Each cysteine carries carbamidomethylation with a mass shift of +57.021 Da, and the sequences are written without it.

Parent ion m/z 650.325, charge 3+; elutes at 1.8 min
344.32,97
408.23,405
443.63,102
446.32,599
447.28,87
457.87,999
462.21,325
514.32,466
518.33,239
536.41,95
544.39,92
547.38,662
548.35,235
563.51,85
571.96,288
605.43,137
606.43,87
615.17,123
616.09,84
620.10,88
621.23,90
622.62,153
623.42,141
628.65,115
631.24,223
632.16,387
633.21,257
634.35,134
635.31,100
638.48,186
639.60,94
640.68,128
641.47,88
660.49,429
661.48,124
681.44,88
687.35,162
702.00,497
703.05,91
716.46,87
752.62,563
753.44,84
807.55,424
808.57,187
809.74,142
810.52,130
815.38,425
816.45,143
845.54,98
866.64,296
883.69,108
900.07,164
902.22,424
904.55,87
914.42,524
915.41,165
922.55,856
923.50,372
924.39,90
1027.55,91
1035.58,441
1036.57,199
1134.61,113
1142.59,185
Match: M[Oxidation]AENPQQVLDFLTDLAK (confident, 99%)
Mods: oxidation on M1
Theoretical neutral mass: 1947.9612 Da
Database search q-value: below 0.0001
Precursor neutral mass: 1947.953 Da
Peak annotations: 446.32 (y4), 447.28 (y4 13C), 457.87 (b8²⁺), 462.21 (b4), 514.32 (b9²⁺), 518.33 (y9²⁺), 547.38 (y5), 548.35 (y5 13C), 571.96 (b10²⁺), 632.16 (y11²⁺), 660.49 (y6), 661.48 (y6 13C), 687.35 (b6), 702.00 (b12²⁺), 752.62 (b13²⁺), 807.55 (y7), 808.57 (y7 13C), 815.38 (b7), 816.45 (b7 13C), 902.22 (b16²⁺), 914.42 (b8), 915.41 (b8 13C), 922.55 (y8), 923.50 (y8 13C), 1027.55 (b9), 1035.58 (y9), 1036.57 (y9 13C), 1134.61 (y10), 1142.59 (b10)

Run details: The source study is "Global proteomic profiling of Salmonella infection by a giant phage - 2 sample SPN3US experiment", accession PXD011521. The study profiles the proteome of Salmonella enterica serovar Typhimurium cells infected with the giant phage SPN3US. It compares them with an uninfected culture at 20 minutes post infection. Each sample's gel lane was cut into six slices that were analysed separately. The sample was digested using trypsin. Analysis was carried out on LTQ Orbitrap Velos. Expect fragment mass errors of up to 0.5 m/z.